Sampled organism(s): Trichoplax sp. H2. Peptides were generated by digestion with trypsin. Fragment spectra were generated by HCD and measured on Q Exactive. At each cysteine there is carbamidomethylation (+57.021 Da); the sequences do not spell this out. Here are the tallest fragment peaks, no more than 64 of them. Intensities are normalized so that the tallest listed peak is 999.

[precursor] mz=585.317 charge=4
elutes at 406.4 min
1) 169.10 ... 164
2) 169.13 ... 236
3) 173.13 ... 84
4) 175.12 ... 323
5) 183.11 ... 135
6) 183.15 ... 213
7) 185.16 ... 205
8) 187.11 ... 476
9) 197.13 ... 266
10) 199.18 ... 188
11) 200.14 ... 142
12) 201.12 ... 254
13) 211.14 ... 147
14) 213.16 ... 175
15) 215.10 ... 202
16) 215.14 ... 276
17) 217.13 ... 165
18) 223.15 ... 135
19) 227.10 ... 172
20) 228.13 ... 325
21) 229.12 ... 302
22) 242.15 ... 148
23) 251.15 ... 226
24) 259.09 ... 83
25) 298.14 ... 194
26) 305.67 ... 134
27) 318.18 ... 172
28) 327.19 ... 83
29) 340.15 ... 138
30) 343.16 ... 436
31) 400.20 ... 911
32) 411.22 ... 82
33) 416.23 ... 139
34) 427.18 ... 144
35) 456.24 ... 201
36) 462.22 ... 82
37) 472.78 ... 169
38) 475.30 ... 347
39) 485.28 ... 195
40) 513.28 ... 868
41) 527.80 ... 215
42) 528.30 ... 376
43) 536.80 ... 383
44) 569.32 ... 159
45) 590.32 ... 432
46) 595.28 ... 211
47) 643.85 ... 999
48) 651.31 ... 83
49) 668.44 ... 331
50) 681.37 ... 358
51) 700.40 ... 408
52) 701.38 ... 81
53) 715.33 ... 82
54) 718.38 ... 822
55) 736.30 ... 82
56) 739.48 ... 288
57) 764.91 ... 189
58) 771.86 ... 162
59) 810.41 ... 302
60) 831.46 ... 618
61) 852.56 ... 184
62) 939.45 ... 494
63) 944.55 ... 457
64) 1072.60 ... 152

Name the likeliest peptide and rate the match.
YVHLPAEEIDVQLLQDATRK
Estimated confidence: 99%

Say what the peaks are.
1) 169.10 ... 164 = int(PA)
2) 169.13 ... 236 = ?
3) 173.13 ... 84 = ?
4) 175.12 ... 323 = ?
5) 183.11 ... 135 = ?
6) 183.15 ... 213 = int(LP-CO)
7) 185.16 ... 205 = ?
8) 187.11 ... 476 = int(DV-CO)
9) 197.13 ... 266 = ?
10) 199.18 ... 188 = ?
11) 200.14 ... 142 = int(VQ-CO)
12) 201.12 ... 254 = int(ID-CO)
13) 211.14 ... 147 = int(LP)
14) 213.16 ... 175 = ?
15) 215.10 ... 202 = int(DV)
16) 215.14 ... 276 = ?
17) 217.13 ... 165 = ?
18) 223.15 ... 135 = int(HL-CO)
19) 227.10 ... 172 = ?
20) 228.13 ... 325 = int(VQ)
21) 229.12 ... 302 = int(ID)
22) 242.15 ... 148 = int(QL)
23) 251.15 ... 226 = int(HL)
24) 259.09 ... 83 = int(EE)
25) 298.14 ... 194 = int(PAE)
26) 305.67 ... 134 = b5^2
27) 318.18 ... 172 = ?
28) 327.19 ... 83 = ?
29) 340.15 ... 138 = ?
30) 343.16 ... 436 = int(DVQ)
31) 400.20 ... 911 = b3
32) 411.22 ... 82 = int(LPAE)
33) 416.23 ... 139 = y7^2
34) 427.18 ... 144 = int(PAEE)
35) 456.24 ... 201 = int(IDVQ)
36) 462.22 ... 82 = ?
37) 472.78 ... 169 = y8^2
38) 475.30 ... 347 = y4
39) 485.28 ... 195 = a4
40) 513.28 ... 868 = b4
41) 527.80 ... 215 = y9-H2O^2
42) 528.30 ... 376 = y9-NH3^2
43) 536.80 ... 383 = y9^2
44) 569.32 ... 159 = ?
45) 590.32 ... 432 = y5
46) 595.28 ... 211 = ?
47) 643.85 ... 999 = y11^2
48) 651.31 ... 83 = ?
49) 668.44 ... 331 = ?
50) 681.37 ... 358 = b6
51) 700.40 ... 408 = y12^2
52) 701.38 ... 81 = ?
53) 715.33 ... 82 = ?
54) 718.38 ... 822 = y6
55) 736.30 ... 82 = ?
56) 739.48 ... 288 = ?
57) 764.91 ... 189 = y13^2
58) 771.86 ... 162 = ?
59) 810.41 ... 302 = b7
60) 831.46 ... 618 = y7
61) 852.56 ... 184 = ?
62) 939.45 ... 494 = b8
63) 944.55 ... 457 = y8
64) 1072.60 ... 152 = y9

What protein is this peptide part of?
U6 snRNA-associated Sm-like protein LSm2 (TRIADDRAFT_53171, B3RNH8, Trichoplax adhaerens), residues 69 to 88.